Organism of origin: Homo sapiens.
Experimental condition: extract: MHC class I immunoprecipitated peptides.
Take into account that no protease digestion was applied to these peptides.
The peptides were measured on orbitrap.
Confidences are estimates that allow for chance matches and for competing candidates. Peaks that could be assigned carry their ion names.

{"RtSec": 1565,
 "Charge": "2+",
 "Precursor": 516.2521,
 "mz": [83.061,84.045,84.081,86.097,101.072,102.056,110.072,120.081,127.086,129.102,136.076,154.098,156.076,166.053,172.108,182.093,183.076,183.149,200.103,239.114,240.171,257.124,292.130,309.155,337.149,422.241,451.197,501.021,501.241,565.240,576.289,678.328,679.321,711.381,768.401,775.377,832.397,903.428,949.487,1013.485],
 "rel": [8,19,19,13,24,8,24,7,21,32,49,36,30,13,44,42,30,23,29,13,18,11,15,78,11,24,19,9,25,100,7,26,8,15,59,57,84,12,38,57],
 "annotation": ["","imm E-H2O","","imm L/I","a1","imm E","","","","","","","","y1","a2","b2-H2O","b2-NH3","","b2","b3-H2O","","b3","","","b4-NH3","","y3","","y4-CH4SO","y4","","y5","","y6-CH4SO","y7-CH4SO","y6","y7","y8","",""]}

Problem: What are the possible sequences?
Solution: QAGPINREM[Oxidation]
ID confidence: high, 99%

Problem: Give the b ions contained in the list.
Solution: b2 and b3.

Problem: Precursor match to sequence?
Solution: Using the theoretical m/z of 516.2506, one obtains an error of +3.0 ppm.